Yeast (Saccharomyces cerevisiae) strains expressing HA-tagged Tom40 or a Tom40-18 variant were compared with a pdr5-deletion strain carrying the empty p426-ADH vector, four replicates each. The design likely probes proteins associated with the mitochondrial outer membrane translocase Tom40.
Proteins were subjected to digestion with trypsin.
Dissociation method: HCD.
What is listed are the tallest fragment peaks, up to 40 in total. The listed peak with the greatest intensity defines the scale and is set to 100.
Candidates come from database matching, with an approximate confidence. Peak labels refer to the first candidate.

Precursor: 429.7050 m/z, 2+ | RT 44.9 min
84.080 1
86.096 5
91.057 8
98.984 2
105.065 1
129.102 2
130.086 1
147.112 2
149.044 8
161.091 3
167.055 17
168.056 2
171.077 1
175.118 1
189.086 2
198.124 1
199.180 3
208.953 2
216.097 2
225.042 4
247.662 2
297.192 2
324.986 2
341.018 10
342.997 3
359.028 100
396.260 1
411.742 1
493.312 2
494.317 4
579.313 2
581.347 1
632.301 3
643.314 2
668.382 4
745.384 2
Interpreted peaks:
| m/z | ion |
|---|---|
| 84.080 | immonium K-NH3 |
| 129.102 | y1-H2O |
| 130.086 | y1-NH3 |
| 147.112 | y1 |
| 216.097 | b2 |
| 579.313 | y5-CH4SO |
| 643.314 | y5 |
Top hit: SQTM[Oxidation]FTK
Assignment confidence: probable
Modifications: oxidation on M4; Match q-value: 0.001